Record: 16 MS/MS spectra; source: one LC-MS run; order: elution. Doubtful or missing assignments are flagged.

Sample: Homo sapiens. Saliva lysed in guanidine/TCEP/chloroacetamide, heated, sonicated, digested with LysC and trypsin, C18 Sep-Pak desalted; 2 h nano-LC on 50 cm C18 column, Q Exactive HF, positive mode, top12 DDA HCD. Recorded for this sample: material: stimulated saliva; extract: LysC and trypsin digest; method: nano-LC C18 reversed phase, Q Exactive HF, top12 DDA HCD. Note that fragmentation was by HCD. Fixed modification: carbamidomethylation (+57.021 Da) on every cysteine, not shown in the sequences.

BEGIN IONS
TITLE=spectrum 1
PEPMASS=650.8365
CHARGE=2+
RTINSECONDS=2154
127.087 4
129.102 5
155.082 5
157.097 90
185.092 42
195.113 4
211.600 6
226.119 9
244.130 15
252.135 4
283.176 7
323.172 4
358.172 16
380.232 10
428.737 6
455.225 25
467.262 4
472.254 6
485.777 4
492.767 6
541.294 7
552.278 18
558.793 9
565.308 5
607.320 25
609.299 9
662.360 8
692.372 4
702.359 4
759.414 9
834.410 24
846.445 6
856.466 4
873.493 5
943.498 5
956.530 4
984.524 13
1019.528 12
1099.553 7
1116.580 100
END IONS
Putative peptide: SPPGKPQGPPPQGG, 0.99
Calculated monoisotopic mass: 1299.6571 Da
Precursor error: +1.0 ppm
Peak labels: y4 358.172; y5 +P 455.225; y6 +P 552.278; y7 +G 609.299; y9 +PQ 834.410; y11 +GK 1019.528; y12 +P 1116.580; y12^2+ 558.793; y13^2+ +P 607.320; b2 +SP 185.092; b5 +PGK 467.262; b7 +PQ 692.372; b9 +GP 846.445; b10 +P 943.498; b10^2+ 472.254; y12-NH3 1099.553; a2 157.097; int(PG-CO) 127.087; int(PG) 155.082; int(PP) 195.113; int(PQ) 226.119; int(PPG) 252.135; int(PGK) 283.176; int(PPQ) 323.172; int(PPGK) 380.232; int(PGKPQG) 565.308

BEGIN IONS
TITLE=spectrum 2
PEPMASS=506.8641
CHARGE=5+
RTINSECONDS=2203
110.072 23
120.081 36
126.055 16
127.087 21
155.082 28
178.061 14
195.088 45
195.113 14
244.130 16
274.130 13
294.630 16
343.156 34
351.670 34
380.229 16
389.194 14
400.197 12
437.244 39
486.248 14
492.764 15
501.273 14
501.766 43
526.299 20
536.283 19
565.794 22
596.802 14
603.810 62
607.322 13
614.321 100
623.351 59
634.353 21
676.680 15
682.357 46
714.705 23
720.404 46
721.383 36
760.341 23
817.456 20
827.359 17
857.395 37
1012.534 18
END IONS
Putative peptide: GHPPPPQGRPQGPPQ(deam)QGGHPRPPR, 0.50; or GHPPPPQGRPQGPPQQ(deam)GGHPRPPR, 0.35
Positional isomers that this scan does not fully resolve.
Source protein: Salivary acidic proline-rich phosphoprotein 1/2 (PRH1, P02810)
Location: 99-122
Protein's organism: Homo sapiens
Peak labels (first sequence): y8^2+ 437.244; y9^2+ +Q 501.273; y10^2+ +Q(deam) 565.794; y11^2+ +P 614.321; y15^3+ 536.283; y17^3+ +GR 607.322; y19^3+ +PQ 682.357; y20^3+ +P 714.705; b2 +GH 195.088; b4 +PP 389.194; b5 +P 486.248; b12^2+ 603.810; y9-NH3^2+ 492.764; b3-H2O 274.130; int(GP-CO) 127.087; int(GP) 155.082; int(PP) 195.113; imm H 110.072

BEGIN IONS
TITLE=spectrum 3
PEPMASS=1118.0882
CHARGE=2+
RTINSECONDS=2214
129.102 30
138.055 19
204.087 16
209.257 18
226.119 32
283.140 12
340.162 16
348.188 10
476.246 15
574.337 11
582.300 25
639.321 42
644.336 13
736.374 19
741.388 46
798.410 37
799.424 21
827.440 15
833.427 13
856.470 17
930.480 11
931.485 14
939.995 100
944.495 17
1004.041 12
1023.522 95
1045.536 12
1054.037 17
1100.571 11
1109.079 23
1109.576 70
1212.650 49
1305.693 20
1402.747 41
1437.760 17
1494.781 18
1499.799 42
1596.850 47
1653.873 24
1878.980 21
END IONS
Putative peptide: GGNKPQGPPPPGKPQGPPAQGGSK, 0.99
Calculated monoisotopic mass: 2234.1556 Da
Precursor error: +2.8 ppm
Source protein: Basic salivary proline-rich protein 1 (PRB1, P04280)
Location: 308-331
Protein's organism: Homo sapiens
Peak labels: y4 348.188; y5 +Q 476.246; y7 +PA 644.336; y8 +P 741.388; y9 +G 798.410; y11 +PQ 1023.522; y14 +PGK 1305.693; y15 +P 1402.747; y16 +P 1499.799; y17 +P 1596.850; y18 +G 1653.873; y18^2+ 827.440; y20 +PQ 1878.980; y20^2+ 939.995; y21^2+ +K 1004.041; b6 582.300; b7 +G 639.321; b8 +P 736.374; b9 +P 833.427; b10 +P 930.480; b13 +PGK 1212.650; b15 +PQ 1437.760; b16 +G 1494.781; b20^2+ 944.495; y1-H2O 129.102; y20-NH3^2+ 931.485; b4-NH3 340.162; p-H2O^2+ 1109.079; p-NH3^2+ 1109.576; int(PQ) 226.119; int(PQG) 283.140; int(PPPPGK) 574.337

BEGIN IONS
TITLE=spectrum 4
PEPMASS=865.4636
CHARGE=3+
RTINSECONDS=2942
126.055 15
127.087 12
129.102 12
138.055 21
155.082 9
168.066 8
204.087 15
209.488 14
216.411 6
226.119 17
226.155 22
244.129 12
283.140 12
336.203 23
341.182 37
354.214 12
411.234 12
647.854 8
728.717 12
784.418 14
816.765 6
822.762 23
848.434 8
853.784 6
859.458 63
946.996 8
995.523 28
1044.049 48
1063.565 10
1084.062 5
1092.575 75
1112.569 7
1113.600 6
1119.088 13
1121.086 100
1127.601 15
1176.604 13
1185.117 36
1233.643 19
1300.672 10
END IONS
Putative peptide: KPQGPPPPPQGGRPPRPAQGQQPPQ, 0.90
Calculated monoisotopic mass: 2593.3626 Da
Precursor error: +2.5 ppm
Source protein: Basic salivary proline-rich protein 4 (PRB4, P10163)
Location: 286-310
Protein's organism: Homo sapiens
Peak labels: y2 +PQ 244.129; y3 +P 341.182; y12 1300.672; y18^2+ 946.996; y19^2+ +P 995.523; y20^2+ +P 1044.049; y21^2+ +P 1092.575; y22^2+ +G 1121.086; y23^2+ +Q 1185.117; y24^2+ +P 1233.643; y24^3+ 822.762; b2 +KP 226.155; b3 +Q 354.214; b4 +G 411.234; b13^2+ 647.854; b21^2+ 1063.565; b22^2+ +Q 1127.601; y2-H2O 226.119; y21-NH3^2+ 1084.062; y22-NH3^2+ 1112.569; y23-NH3^2+ 1176.604; b3-H2O 336.203; b22-NH3^2+ 1119.088; p-H2O^3+ 859.458; int(GP-CO) 127.087; int(GP) 155.082; int(PQG) 283.140

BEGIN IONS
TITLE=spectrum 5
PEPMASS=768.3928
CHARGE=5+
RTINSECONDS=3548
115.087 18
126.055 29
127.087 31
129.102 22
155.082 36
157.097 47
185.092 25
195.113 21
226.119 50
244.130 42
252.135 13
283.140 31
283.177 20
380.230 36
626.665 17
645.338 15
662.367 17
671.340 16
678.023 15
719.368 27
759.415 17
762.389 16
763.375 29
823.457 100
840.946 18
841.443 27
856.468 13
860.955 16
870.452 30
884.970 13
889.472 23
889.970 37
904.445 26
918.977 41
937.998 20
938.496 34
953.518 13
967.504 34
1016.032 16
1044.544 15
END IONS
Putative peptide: SPPGKPQGPPPQGGN(deam)QPQGPPPPPGKPQGPPQQGGNRPQ, 0.20; or SPPGKPQGPPPQGGNQ(deam)PQGPPPPPGKPQGPPQQGGNRPQ, 0.10; or SPPGKPQ(deam)GPPPQGGNQPQGPPPPPGKPQGPPQQGGNRPQ, 0.10; or SPPGKPQGPPPQ(deam)GGNQPQGPPPPPGKPQGPPQQGGNRPQ, 0.10; or anything else, 0.50
Positional isomers that this scan does not fully resolve.
Peak labels (first sequence): y2 +PQ 244.130; y17^2+ 870.452; y18^2+ +P 918.977; y19^2+ +P 967.504; y19^3+ 645.338; y20^2+ +P 1016.032; y21^2+ +G 1044.544; b2 +SP 185.092; b16^2+ 763.375; b19^2+ +PQG 904.445; y2-H2O 226.119; a2 157.097; int(PPG) 252.135; int(PQG) 283.140; int(PGK) 283.177; int(PPGK) 380.230

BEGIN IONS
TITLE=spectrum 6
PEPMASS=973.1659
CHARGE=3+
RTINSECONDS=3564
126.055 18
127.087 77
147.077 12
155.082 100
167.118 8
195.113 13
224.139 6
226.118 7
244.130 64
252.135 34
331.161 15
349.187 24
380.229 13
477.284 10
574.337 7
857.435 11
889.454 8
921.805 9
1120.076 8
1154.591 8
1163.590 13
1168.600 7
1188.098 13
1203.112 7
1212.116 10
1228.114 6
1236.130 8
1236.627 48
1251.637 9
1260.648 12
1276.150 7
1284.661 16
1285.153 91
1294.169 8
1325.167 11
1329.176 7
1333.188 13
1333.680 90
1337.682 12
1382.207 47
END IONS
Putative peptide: GPPPPPPGKPQGPPPQGGRPQ(deam)GPPQGQSPQ, 0.40; or GPPPPPPGKPQGPPPQGGRPQGPPQ(deam)GQSPQ, 0.25; or GPPPPPPGKPQGPPPQGGRPQGPPQGQ(deam)SPQ, 0.20; or anything else, 0.15
Positional isomers that this scan does not fully resolve.
Source protein: Salivary acidic proline-rich phosphoprotein 1/2 (PRH1, P02810)
Location: 137-166
Protein's organism: Homo sapiens
Peak labels (first sequence): y1 +Q 147.077; y2 +P 244.130; y3 +S 331.161; y24^2+ 1188.098; y25^2+ +P 1236.627; y26^2+ +P 1285.153; y27^2+ +P 1333.680; y27^3+ 889.454; y28^2+ +P 1382.207; y28^3+ 921.805; b2 +GP 155.082; b3 +P 252.135; b4 +P 349.187; b27^2+ 1294.169; b28^2+ +S 1337.682; y2-H2O 226.118; y25-NH3^2+ 1228.114; y26-H2O^2+ 1276.150; y27-NH3^2+ 1325.167; b28-NH3^2+ 1329.176; a2 127.087; a3 224.139; int(PP-CO) 167.118; int(PP) 195.113; int(PPGK) 380.229; int(PPPGK) 477.284; int(PPPPGK) 574.337

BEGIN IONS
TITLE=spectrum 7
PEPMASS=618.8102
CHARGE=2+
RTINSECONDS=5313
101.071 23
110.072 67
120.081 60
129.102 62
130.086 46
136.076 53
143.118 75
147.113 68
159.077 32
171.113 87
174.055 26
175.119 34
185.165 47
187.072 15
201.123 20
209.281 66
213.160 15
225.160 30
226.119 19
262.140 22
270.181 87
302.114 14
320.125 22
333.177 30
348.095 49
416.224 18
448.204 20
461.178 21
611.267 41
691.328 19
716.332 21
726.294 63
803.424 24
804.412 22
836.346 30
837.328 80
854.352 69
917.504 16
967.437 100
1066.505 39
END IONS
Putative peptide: GLVIQDYDADK, 0.99
Calculated monoisotopic mass: 1235.6034 Da
Precursor error: +2.0 ppm
Source protein: Copine-3 (CPNE3, O75131)
Location: 330-340
Protein's organism: Homo sapiens
Peak labels: y1 +K 147.113; y2 +D 262.140; y3 +A 333.177; y4 +D 448.204; y5 +Y 611.267; y6 +D 726.294; y7 +Q 854.352; y8 +I 967.437; y9 +V 1066.505; b2 +GL 171.113; b3 +V 270.181; y1-H2O 129.102; y1-NH3 130.086; y7-H2O 836.346; y7-NH3 837.328; a2 143.118; int(DA-CO) 159.077; int(LV-CO) 185.165; int(DA) 187.072; int(LV) 213.160; imm Q 101.071; imm Y 136.076

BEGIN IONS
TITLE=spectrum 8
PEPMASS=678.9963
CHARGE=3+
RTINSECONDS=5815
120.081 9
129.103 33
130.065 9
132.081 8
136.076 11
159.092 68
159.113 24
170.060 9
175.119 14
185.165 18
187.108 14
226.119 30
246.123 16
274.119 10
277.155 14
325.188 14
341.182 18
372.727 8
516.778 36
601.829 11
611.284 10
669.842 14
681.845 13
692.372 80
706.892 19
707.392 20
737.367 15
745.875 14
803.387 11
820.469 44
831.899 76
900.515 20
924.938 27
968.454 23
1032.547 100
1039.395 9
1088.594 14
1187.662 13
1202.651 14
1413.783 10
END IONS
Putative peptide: VSWGDQCGLPDKPGVYTR, 0.99
Calculated monoisotopic mass: 2033.9629 Da
Precursor error: +2.0 ppm
Source protein: Transmembrane protease serine 11D (TMPRSS11D, O60235)
Location: 387-404
Protein's organism: Homo sapiens
Peak labels: y1 +R 175.119; y6 692.372; y7 +K 820.469; y9 +PD 1032.547; y9^2+ 516.778; y11 +GL 1202.651; y11^2+ 601.829; y12^2+ +C 681.845; y13^2+ +Q 745.875; y14^2+ +D 803.387; y15^2+ +G 831.899; y16^2+ +W 924.938; y17^2+ +S 968.454; b2 +VS 187.108; y13-NH3^2+ 737.367; a2 159.113; int(SW-CO) 246.123; int(SW) 274.119; int(PDK) 341.182; imm Y 136.076; imm W 159.092

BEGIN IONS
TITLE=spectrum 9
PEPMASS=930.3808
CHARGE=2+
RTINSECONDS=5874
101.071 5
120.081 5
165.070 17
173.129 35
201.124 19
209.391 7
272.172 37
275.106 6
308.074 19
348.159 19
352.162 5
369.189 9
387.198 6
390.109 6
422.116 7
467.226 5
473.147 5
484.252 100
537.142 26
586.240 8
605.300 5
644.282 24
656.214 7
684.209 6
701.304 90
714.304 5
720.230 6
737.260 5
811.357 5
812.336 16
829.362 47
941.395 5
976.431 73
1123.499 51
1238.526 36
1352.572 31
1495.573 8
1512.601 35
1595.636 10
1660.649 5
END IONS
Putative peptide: TVM(ox)CNDFFQGCPDRP, 0.99
Calculated monoisotopic mass: 1858.7437 Da
Precursor error: +1.8 ppm
Source protein: Protein S100-A2 (S100A2, P29034)
Location: 84-98
Protein's organism: Homo sapiens
Peak labels: y2 +RP 272.172; y3 +D 387.198; y4 +P 484.252; y5 +C 644.282; y6 +G 701.304; y7 +Q 829.362; y8 +F 976.431; y9 +F 1123.499; y10 +D 1238.526; y11 +N 1352.572; y12 +C 1512.601; b2 +TV 201.124; b3 +M(ox) 348.159; b6 +CND 737.260; y3-H2O 369.189; y4-NH3 467.226; y7-H2O 811.357; y7-NH3 812.336; y12-NH3 1495.573; y13-CH4SO 1595.636; b6-NH3 720.230; a2 173.129; int(M(ox)C) 308.074; int(CND) 390.109; int(M(ox)CN) 422.116; int(M(ox)CND) 537.142; imm Q 101.071; imm F 120.081

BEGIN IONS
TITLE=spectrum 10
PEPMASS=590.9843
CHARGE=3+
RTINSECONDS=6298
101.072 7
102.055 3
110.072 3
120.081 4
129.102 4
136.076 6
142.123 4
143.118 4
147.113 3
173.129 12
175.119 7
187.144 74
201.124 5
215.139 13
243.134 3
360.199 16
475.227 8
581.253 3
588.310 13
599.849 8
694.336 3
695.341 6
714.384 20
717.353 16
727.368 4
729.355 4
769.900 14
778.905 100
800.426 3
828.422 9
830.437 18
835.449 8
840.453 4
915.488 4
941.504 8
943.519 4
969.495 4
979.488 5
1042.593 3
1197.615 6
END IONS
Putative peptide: TIENN(deam)RVILEIDNAR, 0.80; or TIEN(deam)NRVILEIDNAR, 0.20
Positional isomers that this scan does not fully resolve.
Source protein: Keratin, type I cytoskeletal 13 (KRT13, P13646)
Location: 170-184
Protein's organism: Homo sapiens
Peak labels (first sequence): y1 +R 175.119; y3 +NA 360.199; y4 +D 475.227; y5 +I 588.310; y6 +E 717.353; y7 +L 830.437; y8 +I 943.519; y9 +V 1042.593; y10^2+ +R 599.849; y12^2+ +NN(deam) 714.384; y13^2+ +E 778.905; y14^2+ +I 835.449; b2 +TI 215.139; b6 729.355; b7 +V 828.422; b8 +I 941.504; y13-H2O^2+ 769.900; a2 187.144; a7 800.426; int(IE) 243.134; imm E 102.055

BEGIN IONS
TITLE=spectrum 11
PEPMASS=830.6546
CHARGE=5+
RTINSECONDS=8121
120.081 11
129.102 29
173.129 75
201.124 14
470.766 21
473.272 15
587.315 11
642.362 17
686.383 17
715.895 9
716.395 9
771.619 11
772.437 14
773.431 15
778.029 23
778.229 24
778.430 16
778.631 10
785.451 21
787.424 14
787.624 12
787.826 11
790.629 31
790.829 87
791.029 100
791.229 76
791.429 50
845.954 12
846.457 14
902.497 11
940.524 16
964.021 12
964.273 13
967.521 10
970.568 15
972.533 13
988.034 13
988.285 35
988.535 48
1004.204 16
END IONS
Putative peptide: SIPPEVKFNKPFVFLM(ox)IEQNTKSPLFMGKVVNPTQK, 0.55; or anything else, 0.45
Peak labels: y4 473.272; y5 +N 587.315; y6 +V 686.383; y7 +V 785.451; y9 +GK 970.568; y14^2+ 773.431; y34^5+ 790.629; b2 +SI 201.124; y1-H2O 129.102; a2 173.129; imm F 120.081; y34^5+ isotope 790.829; y34^5+ 2nd isotope 791.029; y34^5+ 3rd isotope 791.229

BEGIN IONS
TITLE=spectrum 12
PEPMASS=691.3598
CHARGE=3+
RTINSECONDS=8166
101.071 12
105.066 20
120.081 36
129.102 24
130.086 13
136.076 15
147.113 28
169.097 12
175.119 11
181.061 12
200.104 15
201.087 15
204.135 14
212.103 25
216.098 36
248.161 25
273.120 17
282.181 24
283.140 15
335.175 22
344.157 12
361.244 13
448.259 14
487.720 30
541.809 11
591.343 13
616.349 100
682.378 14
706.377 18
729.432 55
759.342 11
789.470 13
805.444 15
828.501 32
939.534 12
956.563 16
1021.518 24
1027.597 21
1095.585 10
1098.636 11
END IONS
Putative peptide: SQGAFSNPNAAAQVLPALMGK, 0.99
Calculated monoisotopic mass: 2071.0521 Da
Precursor error: +2.7 ppm
Source protein: Transcobalamin-1 (TCN1, P20061)
Location: 277-297
Protein's organism: Homo sapiens
Peak labels: y1 +K 147.113; y2 +G 204.135; y3 +M 335.175; y4 +L 448.259; y6 +PA 616.349; y7 +L 729.432; y8 +V 828.501; y9 +Q 956.563; y10 +A 1027.597; y11 +A 1098.636; b2 +SQ 216.098; b3 +G 273.120; b4 +A 344.157; y1-H2O 129.102; y1-NH3 130.086; y9-NH3 939.534; y14-NH3^2+ 682.378; int(PA) 169.097; int(AQ) 200.104; int(NP) 212.103; int(LPA) 282.181; int(PNA) 283.140; imm Q 101.071; imm F 120.081

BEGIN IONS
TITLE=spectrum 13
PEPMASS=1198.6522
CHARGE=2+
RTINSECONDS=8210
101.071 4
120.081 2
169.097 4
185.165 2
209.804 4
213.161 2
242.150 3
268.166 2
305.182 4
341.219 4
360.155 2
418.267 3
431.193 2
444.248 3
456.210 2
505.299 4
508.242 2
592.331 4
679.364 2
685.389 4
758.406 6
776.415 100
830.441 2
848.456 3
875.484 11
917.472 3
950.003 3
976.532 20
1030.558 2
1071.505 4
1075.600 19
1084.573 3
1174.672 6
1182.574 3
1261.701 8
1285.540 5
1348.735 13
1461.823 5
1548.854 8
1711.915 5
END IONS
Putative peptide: VLQSSGLYSLSSVVTVPSSSLGTK, 0.99
Calculated monoisotopic mass: 2395.2846 Da
Precursor error: +2.2 ppm
Source protein: Immunoglobulin heavy constant gamma 4 (IGHG4, P01861)
Location: 56-79
Protein's organism: Homo sapiens
Peak labels: y3 +GTK 305.182; y4 +L 418.267; y5 +S 505.299; y6 +S 592.331; y7 +S 679.364; y8 +P 776.415; y9 +V 875.484; y10 +T 976.532; y11 +V 1075.600; y12 +V 1174.672; y13 +S 1261.701; y14 +S 1348.735; y15 +L 1461.823; y16 +S 1548.854; y17 +Y 1711.915; b2 +VL 213.161; b3 +Q 341.219; b7 685.389; b8 +Y 848.456; y8-H2O 758.406; b8-H2O 830.441; b9-H2O 917.472; b10-H2O 1030.558; a2 185.165; int(LQ) 242.150; int(QSSG) 360.155; imm Q 101.071

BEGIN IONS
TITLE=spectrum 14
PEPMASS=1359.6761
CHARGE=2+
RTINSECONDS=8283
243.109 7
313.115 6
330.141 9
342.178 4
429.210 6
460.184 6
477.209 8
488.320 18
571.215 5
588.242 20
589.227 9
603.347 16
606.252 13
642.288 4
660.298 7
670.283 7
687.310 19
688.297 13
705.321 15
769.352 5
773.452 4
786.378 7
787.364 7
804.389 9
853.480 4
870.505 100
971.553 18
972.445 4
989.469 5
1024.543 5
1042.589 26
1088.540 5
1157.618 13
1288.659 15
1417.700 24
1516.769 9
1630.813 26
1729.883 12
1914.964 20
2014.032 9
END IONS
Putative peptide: EFSNQVVGQVNVEMDATPGIDLTRV, 0.99
Calculated monoisotopic mass: 2717.3330 Da
Precursor error: +1.7 ppm
Source protein: Keratin, type I cytoskeletal 13 (KRT13, P13646)
Location: 249-273
Protein's organism: Homo sapiens
Peak labels: y4 488.320; y5 +D 603.347; y7 +GI 773.452; y8 +P 870.505; y9 +T 971.553; y10 +A 1042.589; y11 +D 1157.618; y12 +M 1288.659; y13 +E 1417.700; y14 +V 1516.769; y15 +N 1630.813; y16 +V 1729.883; y18 +GQ 1914.964; y19 +V 2014.032; b5 606.252; b6 +V 705.321; b7 +V 804.389; b9 +GQ 989.469; b10 +V 1088.540; y8-NH3 853.480; b4-H2O 460.184; b5-H2O 588.242; b5-NH3 589.227; b6-H2O 687.310; b6-NH3 688.297; b7-H2O 786.378; b7-NH3 787.364; b9-NH3 972.445; int(NQ) 243.109; int(SNQ) 330.141; int(NQV) 342.178; int(SNQV) 429.210; int(FSNQ) 477.209

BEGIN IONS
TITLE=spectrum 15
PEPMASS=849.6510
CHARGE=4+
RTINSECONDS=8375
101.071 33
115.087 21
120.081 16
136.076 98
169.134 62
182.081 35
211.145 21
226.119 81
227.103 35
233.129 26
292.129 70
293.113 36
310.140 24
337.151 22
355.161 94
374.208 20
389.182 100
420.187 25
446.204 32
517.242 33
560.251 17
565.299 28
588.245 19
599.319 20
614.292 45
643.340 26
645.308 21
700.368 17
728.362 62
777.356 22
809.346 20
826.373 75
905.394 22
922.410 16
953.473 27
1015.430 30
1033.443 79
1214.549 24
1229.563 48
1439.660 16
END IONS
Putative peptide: FGYGYGPYQPVPEQPLYPQPYQPQYQQY, 0.90
Calculated monoisotopic mass: 3394.5611 Da
Precursor error: +4.0 ppm
Source protein: Statherin (STATH, P02808)
Location: 33-60
Protein's organism: Homo sapiens
Peak labels: y1 +Y 182.081; y2 +Q 310.140; y6 826.373; y9 +PYQ 1214.549; y11 +PQ 1439.660; b5 588.245; b9 1033.443; b11 +PV 1229.563; y2-H2O 292.129; y2-NH3 293.113; y3-H2O 420.187; y6-NH3 809.346; b9-H2O 1015.430; a5 560.251; int(PEQ-H2O) 337.151; int(PEQ) 355.161; int(PLY) 374.208; int(PYQ) 389.182; int(GPYQ) 446.204; int(QPYQ) 517.242; int(PEQPL) 565.299; int(PLYPQ) 599.319; int(PQPYQ) 614.292; int(PEQPLY) 728.362; int(PYQPQY) 777.356; imm Q 101.071; imm F 120.081; imm Y 136.076

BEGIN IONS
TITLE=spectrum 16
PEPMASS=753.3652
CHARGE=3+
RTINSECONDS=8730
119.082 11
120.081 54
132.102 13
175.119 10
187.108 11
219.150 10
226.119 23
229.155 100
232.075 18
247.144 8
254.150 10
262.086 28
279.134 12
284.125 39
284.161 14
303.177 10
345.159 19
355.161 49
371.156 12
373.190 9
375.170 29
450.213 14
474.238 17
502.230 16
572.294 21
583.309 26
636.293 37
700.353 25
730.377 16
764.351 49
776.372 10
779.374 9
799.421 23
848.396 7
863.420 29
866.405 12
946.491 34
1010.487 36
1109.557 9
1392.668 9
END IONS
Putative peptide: TCLVTGFSPADVFVQWM(ox)QR, 0.99
Calculated monoisotopic mass: 2257.0660 Da
Precursor error: +3.4 ppm
Peak labels: y1 +R 175.119; y2 +Q 303.177; y3 +M(ox) 450.213; y4 +W 636.293; y5 +Q 764.351; y6 +V 863.420; y7 +F 1010.487; y8 +V 1109.557; y11 +PAD 1392.668; b2 +TC 262.086; b3 +L 375.170; b4 +V 474.238; b7 +TGF 779.374; b8 +S 866.405; y4-CH4SO 572.294; y5-CH4SO 700.353; y6-CH4SO 799.421; y7-CH4SO 946.491; b8-H2O 848.396; int(VF-CO) 219.150; int(VF) 247.144; int(PAD) 284.125; int(SPAD) 371.156; int(CLV) 373.190; imm F 120.081